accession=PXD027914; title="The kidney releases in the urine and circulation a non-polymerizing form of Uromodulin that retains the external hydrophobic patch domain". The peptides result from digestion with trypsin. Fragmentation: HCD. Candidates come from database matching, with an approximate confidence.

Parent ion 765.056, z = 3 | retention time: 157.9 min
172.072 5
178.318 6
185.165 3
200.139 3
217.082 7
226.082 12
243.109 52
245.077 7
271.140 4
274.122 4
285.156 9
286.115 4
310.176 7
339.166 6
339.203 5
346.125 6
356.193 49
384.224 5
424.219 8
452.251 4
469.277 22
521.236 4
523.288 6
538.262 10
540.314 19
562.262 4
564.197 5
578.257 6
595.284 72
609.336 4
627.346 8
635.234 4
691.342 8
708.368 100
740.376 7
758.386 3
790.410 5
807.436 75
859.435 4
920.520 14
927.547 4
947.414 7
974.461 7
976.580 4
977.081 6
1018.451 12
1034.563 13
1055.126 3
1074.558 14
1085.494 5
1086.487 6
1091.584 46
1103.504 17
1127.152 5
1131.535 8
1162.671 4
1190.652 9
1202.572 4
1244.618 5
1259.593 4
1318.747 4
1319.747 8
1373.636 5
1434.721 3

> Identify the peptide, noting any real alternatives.
NQLLASMTDEVGNLVLGNNYK, near certain

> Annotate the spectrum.
y6 (708.37), y7 (807.44), y5 (595.28), b2 (243.11), b3 (356.19), y10 (1091.58), b4 (469.28), b5 (540.31), b10 (1103.50), y8 (920.52), y10-17 (1074.56), y9 (1034.56), b2-17 (226.08), y4 (538.26), int GNL (285.16), y11 (1190.65), y3 (424.22), b6 (627.35), y6-17 (691.34), b9 (974.46), int TD (217.08), y2 (310.18), b7-18 (740.38), int DE (245.08), b3-17 (339.17), int TDE (346.13), b5-17 (523.29), y5-17 (578.26), b10-17 (1086.49), int GN (172.07), int VGNL (384.22), b13 (1373.64), y7-17 (790.41), b10-18 (1085.49), b11 (1202.57), int VGN (271.14), b6-18 (609.34), b12 (1259.59), b8 (859.44), b4-17 (452.25), int GNN (286.12), y4-17 (521.24), b7 (758.39), y13 (1434.72)

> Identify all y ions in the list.
y2, y3, y4, y5, y6, y7, y8, y9, y10, y11 and y13.

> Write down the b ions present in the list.
b2, b3, b4, b5, b6, b7, b8, b9, b10, b11, b12 and b13.

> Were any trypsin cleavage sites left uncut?
No missed sites.